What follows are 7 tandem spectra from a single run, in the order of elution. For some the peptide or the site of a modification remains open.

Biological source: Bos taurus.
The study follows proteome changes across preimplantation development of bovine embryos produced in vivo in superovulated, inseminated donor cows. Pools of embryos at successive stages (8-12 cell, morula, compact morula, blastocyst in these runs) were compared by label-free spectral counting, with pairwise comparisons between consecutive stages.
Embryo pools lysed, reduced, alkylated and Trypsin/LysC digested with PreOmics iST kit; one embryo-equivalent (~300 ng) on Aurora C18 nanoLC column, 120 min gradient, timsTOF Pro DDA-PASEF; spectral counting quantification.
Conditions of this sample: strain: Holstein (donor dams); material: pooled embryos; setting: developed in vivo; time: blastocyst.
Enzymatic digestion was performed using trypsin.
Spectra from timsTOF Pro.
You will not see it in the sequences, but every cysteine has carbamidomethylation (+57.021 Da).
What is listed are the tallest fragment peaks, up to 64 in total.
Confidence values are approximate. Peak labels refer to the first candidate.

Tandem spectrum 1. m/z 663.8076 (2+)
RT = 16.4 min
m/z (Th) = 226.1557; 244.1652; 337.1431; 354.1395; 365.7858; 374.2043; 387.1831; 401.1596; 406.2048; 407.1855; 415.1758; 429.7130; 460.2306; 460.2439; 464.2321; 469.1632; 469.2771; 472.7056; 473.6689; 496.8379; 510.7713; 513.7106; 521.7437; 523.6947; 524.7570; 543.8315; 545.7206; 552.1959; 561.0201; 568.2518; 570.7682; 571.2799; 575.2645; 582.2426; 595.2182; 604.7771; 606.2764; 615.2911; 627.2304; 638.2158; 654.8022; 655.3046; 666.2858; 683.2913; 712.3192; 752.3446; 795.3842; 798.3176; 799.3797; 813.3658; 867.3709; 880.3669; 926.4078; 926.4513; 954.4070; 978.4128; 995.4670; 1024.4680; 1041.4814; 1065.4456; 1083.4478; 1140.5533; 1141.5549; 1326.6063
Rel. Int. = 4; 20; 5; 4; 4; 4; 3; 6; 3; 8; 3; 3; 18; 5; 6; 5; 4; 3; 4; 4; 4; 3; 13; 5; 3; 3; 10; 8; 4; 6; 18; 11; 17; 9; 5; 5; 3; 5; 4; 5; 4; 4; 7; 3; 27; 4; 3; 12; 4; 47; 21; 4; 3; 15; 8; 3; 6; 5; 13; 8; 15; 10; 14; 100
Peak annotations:
mz,ion
244.1652,y(2)
460.2439,y(4)
575.2645,y(5)
712.3192,y(6)
813.3658,y(7)
407.1855,y(7)^2
926.4513,y(8)
1041.4814,y(9)
1140.5533,y(10)
570.7682,y(10)^2
401.1596,b(4)
615.2911,b(6)
752.3446,b(7)
867.3709,b(8)
954.4070,b(9)
1083.4478,b(10)
1024.4680,y(9)-NH3
1065.4456,b(10)-H2O
926.4078,a(9)
654.8022,p-H2O^2
655.3046,p-NH3^2
1326.6063,p
354.1395,THD internal
469.1632,HDSE internal
1141.5549,y(10) iso1
Best hit: GEVDLTHDSEPK (99%)
Mass error: -7.0 ppm | Matched intensity: 64% | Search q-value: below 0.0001 | Protein match: Nucleotide triphosphate diphosphatase NUDT15 (NUDT15, A0AAA9T5E4) | Residues: 99-110 | Measured neutral mass: 1325.601 Da

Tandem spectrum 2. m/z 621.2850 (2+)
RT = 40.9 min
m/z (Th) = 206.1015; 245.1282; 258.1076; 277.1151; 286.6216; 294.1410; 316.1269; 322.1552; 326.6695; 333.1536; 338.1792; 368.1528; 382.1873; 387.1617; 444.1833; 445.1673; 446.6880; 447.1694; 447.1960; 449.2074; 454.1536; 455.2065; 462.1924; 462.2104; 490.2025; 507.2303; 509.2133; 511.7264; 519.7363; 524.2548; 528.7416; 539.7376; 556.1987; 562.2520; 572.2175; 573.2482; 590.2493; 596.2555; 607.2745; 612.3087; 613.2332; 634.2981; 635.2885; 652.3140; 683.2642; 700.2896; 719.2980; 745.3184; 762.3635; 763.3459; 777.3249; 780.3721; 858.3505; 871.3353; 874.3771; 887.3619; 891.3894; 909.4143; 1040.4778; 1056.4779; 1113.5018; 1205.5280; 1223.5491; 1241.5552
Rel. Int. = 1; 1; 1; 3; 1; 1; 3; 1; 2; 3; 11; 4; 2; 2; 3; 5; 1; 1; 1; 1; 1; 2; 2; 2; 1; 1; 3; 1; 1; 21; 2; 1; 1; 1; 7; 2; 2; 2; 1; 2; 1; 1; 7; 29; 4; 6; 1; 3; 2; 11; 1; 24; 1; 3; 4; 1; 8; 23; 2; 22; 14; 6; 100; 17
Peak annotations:
mz,ion
338.1792,y(2)
524.2548,y(3)
652.3140,y(4)
780.3721,y(5)
909.4143,y(6)
455.2065,y(6)^2
1056.4779,y(7)
528.7416,y(7)^2
1113.5018,y(8)
333.1536,b(3)
462.1924,b(4)
590.2493,b(5)
507.2303,y(3)-NH3
635.2885,y(4)-NH3
763.3459,y(5)-NH3
891.3894,y(6)-H2O
446.6880,y(6)-NH3^2
519.7363,y(7)-H2O^2
316.1269,b(3)-NH3
444.1833,b(4)-H2O
445.1673,b(4)-NH3
700.2896,b(6)-H2O
887.3619,b(7)-NH3
1241.5552,p
258.1076,EQ internal
277.1151,FE internal
Best hit: QGFEQQWYR (99%)
Mass error: -5.7 ppm | Matched intensity: 56% | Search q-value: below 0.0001 | Protein match: Beta-glucuronidase (GUSB, A3KMY8) | Residues: 58-66 | Measured neutral mass: 1240.555 Da

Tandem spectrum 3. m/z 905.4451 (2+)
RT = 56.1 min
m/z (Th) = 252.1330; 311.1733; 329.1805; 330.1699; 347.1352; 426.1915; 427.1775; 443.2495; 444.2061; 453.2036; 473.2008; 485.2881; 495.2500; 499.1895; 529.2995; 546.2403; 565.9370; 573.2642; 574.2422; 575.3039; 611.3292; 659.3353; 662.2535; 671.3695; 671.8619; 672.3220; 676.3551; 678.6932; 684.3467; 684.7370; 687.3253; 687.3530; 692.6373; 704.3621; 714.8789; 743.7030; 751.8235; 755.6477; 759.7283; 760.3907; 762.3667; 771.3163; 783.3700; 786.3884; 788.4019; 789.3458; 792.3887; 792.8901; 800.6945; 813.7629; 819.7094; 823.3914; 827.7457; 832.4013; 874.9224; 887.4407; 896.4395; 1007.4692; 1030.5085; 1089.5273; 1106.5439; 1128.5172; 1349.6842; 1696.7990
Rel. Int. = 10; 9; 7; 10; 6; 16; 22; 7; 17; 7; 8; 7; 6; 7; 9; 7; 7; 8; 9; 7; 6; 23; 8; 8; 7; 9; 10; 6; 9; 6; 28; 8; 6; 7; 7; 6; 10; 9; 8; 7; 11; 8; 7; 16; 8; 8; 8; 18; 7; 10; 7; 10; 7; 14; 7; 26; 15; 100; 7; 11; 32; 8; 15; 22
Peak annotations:
mz,ion
762.3667,y(6)
1007.4692,y(9)
1106.5439,y(10)
1696.7990,y(15)
329.1805,b(3)
444.2061,b(4)
704.3621,b(6)
832.4013,b(15)^2
1089.5273,y(10)-NH3
1349.6842,y(12)-NH3
783.3700,y(14)-NH3^2
311.1733,b(3)-H2O
426.1915,b(4)-H2O
427.1775,b(4)-NH3
687.3253,b(6)-NH3
786.3884,b(7)-NH3
887.4407,b(8)-NH3
1030.5085,b(10)-H2O
823.3914,b(15)-H2O^2
896.4395,p-H2O^2
453.2036,DHTV internal
Best hit: LNTDLFVTGSYDHTVK (90%)
Mass error: -10.4 ppm | Matched intensity: 53% | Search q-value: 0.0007 | Protein match: U3 small nucleolar RNA-associated protein 15 homolog (UTP15, A7MB12) | Residues: 175-190 | Measured neutral mass: 1808.876 Da

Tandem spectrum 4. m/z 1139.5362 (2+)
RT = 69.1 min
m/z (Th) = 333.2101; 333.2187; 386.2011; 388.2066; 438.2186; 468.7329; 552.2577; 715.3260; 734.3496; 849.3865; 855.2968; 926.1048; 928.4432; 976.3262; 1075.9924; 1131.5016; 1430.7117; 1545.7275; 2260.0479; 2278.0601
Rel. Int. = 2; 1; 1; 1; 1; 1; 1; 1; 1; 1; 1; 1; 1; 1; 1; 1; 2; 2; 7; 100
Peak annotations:
mz,ion
333.2101,y(3)
1430.7117,y(14)
1545.7275,y(15)
386.2011,b(5)
Best hit: AGGTVFEADGGDQEAINEAISVK (60%)
Measured neutral mass: 2277.058 Da

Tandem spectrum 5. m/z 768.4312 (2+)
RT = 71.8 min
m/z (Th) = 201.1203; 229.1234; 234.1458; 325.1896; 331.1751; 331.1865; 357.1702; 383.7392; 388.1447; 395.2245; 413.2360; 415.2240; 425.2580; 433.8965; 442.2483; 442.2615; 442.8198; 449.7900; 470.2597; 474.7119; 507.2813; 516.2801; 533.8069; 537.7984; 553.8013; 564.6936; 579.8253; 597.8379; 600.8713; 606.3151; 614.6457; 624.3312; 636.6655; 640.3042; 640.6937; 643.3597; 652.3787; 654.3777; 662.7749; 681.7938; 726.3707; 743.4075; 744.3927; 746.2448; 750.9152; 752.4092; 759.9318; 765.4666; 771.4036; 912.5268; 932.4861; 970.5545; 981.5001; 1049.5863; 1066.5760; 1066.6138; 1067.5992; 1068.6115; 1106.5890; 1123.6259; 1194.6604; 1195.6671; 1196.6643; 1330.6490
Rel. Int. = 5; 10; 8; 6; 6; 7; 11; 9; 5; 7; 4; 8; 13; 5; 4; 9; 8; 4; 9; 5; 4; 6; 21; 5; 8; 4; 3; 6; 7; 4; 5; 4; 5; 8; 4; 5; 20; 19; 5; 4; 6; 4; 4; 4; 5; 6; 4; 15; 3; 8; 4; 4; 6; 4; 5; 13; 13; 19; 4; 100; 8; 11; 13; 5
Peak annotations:
mz,ion
425.2580,y(3)
652.3787,y(5)
765.4666,y(6)
912.5268,y(7)
1066.6138,y(9)
533.8069,y(9)^2
1123.6259,y(10)
1194.6604,y(11)
597.8379,y(11)^2
654.3777,y(12)^2
413.2360,b(4)
470.2597,b(5)
624.3312,b(7)
771.4036,b(8)
1049.5863,y(9)-NH3
1106.5890,y(10)-NH3
553.8013,y(10)-NH3^2
395.2245,b(4)-H2O
606.3151,b(7)-H2O
981.5001,b(10)-NH3
201.1203,a(2)
442.2615,a(5)
743.4075,a(8)
759.9318,p-NH3^2
1195.6671,y(11) iso1
1196.6643,y(11) iso2
Best hit: VEIAGPGFINIHLR (99%)
Mass error: -9.2 ppm | Matched intensity: 58% | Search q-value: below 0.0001 | Protein match: Arginine--tRNA ligase, cytoplasmic (RARS1, A7YW98) | Residues: 154-167 | Measured neutral mass: 1534.848 Da

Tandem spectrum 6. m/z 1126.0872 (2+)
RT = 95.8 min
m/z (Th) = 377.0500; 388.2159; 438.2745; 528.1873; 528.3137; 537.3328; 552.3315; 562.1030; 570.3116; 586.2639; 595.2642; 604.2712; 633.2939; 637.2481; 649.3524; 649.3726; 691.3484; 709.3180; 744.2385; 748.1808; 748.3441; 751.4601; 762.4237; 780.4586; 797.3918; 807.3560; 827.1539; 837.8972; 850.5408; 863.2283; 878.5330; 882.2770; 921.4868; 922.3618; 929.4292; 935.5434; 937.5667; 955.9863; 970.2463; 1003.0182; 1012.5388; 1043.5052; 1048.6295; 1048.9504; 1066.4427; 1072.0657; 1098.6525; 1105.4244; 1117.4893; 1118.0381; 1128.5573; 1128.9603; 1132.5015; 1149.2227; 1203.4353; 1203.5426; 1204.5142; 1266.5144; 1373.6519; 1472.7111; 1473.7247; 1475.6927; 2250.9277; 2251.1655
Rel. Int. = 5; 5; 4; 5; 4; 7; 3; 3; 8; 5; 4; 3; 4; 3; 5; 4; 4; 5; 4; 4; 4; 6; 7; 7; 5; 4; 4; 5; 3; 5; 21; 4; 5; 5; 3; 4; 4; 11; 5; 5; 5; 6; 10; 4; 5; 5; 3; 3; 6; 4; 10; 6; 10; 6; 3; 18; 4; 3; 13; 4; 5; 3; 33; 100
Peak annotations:
mz,ion
388.2159,y(4)
633.2939,y(6)
922.3618,y(8)
1132.5015,y(10)
1203.5426,y(11)
1373.6519,y(13)
1472.7111,y(14)
552.3315,b(5)
878.5330,b(8)
935.5434,b(9)
1048.6295,b(10)
1003.0182,y(19)-H2O^2
649.3524,b(6)-NH3
762.4237,b(7)-NH3
2251.1655,p
537.3328,PINIV internal
1473.7247,y(14) iso1
Best hit: LDLPINIVGLAPLCENMPSGK (90%)
Mass error: -6.8 ppm | Matched intensity: 47% | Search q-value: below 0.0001 | Protein match: Cytosol aminopeptidase (LAP3, P00727) | Residues: 322-342 | Measured neutral mass: 2250.160 Da

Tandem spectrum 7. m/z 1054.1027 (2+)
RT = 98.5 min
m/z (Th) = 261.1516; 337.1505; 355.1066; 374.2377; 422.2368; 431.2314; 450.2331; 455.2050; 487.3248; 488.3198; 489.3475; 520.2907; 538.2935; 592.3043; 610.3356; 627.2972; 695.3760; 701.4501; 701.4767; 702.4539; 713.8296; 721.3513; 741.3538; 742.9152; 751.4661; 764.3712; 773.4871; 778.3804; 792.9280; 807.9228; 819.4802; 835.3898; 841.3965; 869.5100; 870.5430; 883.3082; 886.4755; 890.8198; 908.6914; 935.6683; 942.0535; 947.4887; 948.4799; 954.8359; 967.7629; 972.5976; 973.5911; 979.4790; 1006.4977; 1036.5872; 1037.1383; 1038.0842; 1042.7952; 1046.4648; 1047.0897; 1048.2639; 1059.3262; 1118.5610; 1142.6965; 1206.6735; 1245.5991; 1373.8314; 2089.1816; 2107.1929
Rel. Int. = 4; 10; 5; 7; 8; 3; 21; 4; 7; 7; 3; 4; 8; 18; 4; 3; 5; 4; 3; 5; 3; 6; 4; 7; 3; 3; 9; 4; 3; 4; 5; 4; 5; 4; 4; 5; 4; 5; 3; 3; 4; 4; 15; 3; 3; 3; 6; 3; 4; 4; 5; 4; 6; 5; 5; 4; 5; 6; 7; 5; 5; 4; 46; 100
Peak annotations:
mz,ion
261.1516,y(2)
374.2377,y(3)
487.3248,y(4)
701.4501,y(6)
972.5976,y(9)
1142.6965,y(11)
538.2935,b(5)
337.1505,b(3)-NH3
450.2331,b(4)-NH3
520.2907,b(5)-H2O
592.3043,b(6)-NH3
721.3513,b(7)-NH3
835.3898,b(8)-NH3
947.4887,b(9)-H2O
948.4799,b(9)-NH3
1118.5610,b(11)-NH3
2107.1929,p
Best hit: QPQLAAENLGISLATLLLNK (90%)
Mass error: -6.6 ppm | Matched intensity: 48% | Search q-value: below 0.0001 | Protein match: Porphobilinogen deaminase (HMBS, Q2KIN5) | Residues: 326-345 | Measured neutral mass: 2106.191 Da